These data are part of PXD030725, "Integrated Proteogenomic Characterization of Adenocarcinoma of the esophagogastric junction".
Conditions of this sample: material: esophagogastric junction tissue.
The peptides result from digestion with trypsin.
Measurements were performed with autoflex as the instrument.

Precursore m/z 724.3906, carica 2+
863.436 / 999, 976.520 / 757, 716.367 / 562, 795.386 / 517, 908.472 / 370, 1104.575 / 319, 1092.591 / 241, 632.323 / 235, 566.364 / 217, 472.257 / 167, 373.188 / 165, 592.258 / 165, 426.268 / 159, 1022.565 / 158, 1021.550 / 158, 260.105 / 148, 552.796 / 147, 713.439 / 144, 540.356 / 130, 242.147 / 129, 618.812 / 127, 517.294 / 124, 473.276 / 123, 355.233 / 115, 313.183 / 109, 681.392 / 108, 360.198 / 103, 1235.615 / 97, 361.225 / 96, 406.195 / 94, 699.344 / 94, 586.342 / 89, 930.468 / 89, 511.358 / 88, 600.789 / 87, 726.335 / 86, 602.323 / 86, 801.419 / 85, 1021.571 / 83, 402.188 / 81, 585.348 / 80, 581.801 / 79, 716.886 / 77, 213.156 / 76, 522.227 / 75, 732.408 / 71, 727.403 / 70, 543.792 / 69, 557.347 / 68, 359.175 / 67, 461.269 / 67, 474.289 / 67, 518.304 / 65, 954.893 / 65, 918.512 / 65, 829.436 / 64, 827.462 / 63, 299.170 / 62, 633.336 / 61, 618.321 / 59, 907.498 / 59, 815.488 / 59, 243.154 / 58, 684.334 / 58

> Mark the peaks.
mz,ion
360.198,y3
473.276,y4
602.323,y5
716.367,y6
863.436,y7
976.520,y8
1104.575,y9
552.796,y9(2+)
1235.615,y10
213.156,b2
472.257,b4
585.348,b5
732.408,b6
699.344,y6-NH3
543.792,y9-H2O(2+)
557.347,a5
242.147,int(QL)
260.105,int(MQ)
299.170,int(INA)
373.188,int(LMQ)

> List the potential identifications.
1. VLMQLFNEINAR [near certain, 99%]

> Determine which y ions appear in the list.
y3, y4, y5, y6, y7, y8, y9 and y10.